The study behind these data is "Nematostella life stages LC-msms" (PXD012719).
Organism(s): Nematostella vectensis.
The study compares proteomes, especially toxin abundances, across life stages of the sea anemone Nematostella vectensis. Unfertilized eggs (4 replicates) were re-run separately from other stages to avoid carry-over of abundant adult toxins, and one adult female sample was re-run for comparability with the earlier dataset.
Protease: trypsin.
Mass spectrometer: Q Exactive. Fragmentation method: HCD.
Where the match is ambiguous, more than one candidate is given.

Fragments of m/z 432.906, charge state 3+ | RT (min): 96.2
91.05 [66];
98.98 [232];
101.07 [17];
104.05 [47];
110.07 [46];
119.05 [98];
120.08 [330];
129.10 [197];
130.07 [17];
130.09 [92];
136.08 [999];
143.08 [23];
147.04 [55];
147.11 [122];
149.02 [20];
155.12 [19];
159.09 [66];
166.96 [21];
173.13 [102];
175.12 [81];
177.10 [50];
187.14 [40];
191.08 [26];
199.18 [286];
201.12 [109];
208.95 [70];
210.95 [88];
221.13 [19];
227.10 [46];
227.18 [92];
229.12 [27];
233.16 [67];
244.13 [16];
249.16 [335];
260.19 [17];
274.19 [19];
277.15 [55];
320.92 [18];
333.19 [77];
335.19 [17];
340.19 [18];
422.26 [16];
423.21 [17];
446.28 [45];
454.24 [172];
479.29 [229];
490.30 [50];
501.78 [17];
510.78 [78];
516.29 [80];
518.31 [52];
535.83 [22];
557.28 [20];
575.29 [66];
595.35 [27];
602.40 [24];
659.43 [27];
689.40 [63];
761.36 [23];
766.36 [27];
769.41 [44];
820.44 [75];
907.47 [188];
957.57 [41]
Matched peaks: y1 +K at 147.11, y2 +W at 333.19, y3 +L at 446.28, y5 +DK at 689.40, y6 +M at 820.44, y7 +S at 907.47, y7^2+ at 454.24, y8^2+ +L at 510.78, b2 +YL at 277.15, y1-18 at 129.10, y1-17 at 130.09, y8-18^2+ at 501.78, a2 at 249.16, internal LS-28 at 173.13, internal LL-28 at 199.18, internal LS at 201.12, internal LL at 227.18, internal DK at 244.13, Imm-M at 104.05, Imm-Y at 136.08, Imm-W at 159.09
Peptide call: YLLSMDKLWK
Posterior probability: 99%
Modified residues: none
Molecular formula: C62H97N13O15S
Protein match: SUMO-activating enzyme subunit (NEMVEDRAFT_v1g161397, A7RPW5)
Position in protein: 272-281
Precursor neutral mass: 1295.696 Da
Residues the ladder does not order: Y1-L2, D6-K7